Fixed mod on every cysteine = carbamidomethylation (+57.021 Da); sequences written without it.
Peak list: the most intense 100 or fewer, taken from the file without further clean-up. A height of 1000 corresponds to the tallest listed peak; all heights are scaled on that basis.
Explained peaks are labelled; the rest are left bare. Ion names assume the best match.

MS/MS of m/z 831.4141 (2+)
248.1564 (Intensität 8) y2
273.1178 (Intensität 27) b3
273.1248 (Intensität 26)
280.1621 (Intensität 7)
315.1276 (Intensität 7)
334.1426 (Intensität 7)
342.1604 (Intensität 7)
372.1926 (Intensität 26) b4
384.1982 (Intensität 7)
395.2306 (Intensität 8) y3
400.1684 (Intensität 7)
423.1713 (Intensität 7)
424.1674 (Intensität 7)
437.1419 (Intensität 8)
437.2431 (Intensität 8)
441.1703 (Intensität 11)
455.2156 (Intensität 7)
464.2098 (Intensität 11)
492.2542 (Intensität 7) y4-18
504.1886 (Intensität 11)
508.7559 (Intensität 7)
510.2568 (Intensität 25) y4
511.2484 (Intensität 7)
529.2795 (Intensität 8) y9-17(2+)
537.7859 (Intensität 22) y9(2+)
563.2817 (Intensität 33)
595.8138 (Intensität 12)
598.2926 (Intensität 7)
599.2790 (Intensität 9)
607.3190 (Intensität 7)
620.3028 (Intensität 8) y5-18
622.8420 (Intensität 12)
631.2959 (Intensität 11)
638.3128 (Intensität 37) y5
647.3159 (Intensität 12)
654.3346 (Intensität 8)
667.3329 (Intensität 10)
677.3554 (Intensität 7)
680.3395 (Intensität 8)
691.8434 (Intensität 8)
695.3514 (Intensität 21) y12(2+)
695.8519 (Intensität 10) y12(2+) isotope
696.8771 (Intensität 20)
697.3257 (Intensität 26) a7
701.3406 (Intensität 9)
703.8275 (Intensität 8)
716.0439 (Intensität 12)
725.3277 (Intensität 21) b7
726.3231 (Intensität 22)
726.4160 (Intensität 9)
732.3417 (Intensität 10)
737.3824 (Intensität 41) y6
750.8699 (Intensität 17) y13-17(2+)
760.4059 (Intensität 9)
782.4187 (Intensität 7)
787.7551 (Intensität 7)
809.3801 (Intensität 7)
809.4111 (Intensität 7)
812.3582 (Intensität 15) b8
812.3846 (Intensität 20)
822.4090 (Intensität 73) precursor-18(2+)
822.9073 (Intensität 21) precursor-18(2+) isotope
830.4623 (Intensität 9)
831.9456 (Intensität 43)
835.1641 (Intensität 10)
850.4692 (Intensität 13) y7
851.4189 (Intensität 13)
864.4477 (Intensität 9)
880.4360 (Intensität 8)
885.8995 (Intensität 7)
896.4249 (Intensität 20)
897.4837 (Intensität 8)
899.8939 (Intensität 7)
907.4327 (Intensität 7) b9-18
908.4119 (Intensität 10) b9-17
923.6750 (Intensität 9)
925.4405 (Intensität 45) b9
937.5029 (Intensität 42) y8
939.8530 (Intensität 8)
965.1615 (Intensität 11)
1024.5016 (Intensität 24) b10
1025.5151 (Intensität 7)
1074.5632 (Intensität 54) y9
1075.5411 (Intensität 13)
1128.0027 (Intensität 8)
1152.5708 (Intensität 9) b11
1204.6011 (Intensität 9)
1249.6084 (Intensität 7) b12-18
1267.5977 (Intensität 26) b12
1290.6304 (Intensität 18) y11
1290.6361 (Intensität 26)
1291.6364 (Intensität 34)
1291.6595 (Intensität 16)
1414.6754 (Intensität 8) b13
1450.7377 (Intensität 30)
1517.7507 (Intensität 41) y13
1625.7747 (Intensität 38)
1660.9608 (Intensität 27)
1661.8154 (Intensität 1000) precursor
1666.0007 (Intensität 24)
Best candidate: GSQVSEHSIVQDFTK (high, 99%)
Modifications: none
Formula: C71H112N20O26
Calculated mass: 1660.8057 Da
Error: +4.8 ppm
Backbone bonds with an ion: 11 of 14
Protein: DNA replication licensing factor MCM5 (Mcm5, P49718)
Position in protein: 686-700
Organism: Mus musculus
Termini: one end was not made by the enzyme
Residues whose order the peaks leave open: G1-S2, S5-E6, T14-K15

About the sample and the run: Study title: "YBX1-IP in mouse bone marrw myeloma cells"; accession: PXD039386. The sample is from Mus musculus. Experimental condition: material: bone marrow myeloma cells; treatment: immunoprecipitation with anti-YBX1 antibody; extract: YBX1 immunoprecipitate, in-gel trypsin digest. Digested with trypsin. Precursors were fragmented using CID; instrument: Q Exactive HF.